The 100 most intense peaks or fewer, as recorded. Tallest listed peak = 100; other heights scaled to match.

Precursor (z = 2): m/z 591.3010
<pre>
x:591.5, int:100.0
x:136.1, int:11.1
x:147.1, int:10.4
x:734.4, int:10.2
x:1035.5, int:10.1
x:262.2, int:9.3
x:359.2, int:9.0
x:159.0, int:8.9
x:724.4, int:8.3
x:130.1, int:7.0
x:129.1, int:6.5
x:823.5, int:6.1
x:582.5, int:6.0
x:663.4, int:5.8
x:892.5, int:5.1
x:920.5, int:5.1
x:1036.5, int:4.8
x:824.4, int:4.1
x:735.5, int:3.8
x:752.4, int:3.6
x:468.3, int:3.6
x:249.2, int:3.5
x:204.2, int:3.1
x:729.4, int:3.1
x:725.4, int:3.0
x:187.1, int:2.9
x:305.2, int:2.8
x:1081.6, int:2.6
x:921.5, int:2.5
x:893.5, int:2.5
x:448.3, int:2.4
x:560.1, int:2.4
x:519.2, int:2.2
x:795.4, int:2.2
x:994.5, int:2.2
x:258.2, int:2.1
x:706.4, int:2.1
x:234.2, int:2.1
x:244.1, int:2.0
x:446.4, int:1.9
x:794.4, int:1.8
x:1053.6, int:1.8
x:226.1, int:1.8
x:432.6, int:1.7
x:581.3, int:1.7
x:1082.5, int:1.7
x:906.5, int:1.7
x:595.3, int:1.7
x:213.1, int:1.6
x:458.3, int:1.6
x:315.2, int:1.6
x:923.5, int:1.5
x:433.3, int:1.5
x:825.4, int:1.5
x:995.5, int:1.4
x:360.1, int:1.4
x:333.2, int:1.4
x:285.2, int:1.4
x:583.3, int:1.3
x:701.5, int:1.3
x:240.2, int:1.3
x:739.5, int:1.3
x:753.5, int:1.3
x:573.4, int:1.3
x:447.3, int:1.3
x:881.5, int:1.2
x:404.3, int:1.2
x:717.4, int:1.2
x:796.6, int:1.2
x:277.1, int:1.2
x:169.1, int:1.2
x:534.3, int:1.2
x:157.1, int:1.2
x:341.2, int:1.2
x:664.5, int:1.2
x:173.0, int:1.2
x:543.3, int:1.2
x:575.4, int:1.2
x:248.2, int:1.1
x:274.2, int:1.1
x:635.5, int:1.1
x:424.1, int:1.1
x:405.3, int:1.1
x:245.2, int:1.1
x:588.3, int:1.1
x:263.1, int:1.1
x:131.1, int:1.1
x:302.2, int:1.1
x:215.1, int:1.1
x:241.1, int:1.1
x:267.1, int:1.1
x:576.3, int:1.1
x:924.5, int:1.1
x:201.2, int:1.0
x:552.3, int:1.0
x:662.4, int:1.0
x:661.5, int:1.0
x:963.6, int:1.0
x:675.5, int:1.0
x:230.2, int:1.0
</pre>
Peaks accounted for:
147.1: y1
262.2: y2
448.3: y3
519.2: y4
433.3: b3
534.3: b4
663.4: b5
734.4: b6
920.5: b7
1035.5: b8
130.1: y1-17
717.4: b6-17
129.1: a1
359.2: b6-17^2+ or b6-18^2+
582.5: prec-18^2+
136.1: immonium Y
159.0: immonium W
664.5: b5 iso1
735.5: b6 iso1
921.5: b7 iso1
1036.5: b8 iso1
Hits:
1) RLYTEAWDK (very strong)
Formula: C54H80N14O16
Calculated monoisotopic mass: 1180.5877 Da
Protein match: Nebulin (Neb, A0A571BF58)
Measured neutral mass: 1180.587 Da

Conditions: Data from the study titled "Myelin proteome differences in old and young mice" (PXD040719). Taxon: Mus musculus. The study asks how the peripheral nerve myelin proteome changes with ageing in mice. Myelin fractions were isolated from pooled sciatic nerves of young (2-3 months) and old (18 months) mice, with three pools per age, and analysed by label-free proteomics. Sample details: strain: C57BL/6J; material: sciatic nerve myelin fraction (pooled nerves); extract: myelin isolated by sucrose gradient ultracentrifugation. Cleavage enzyme: trypsin. MS/MS on Orbitrap Fusion Lumos, fragmentation by HCD. Fragment masses are of low resolution, good to about 0.5 m/z.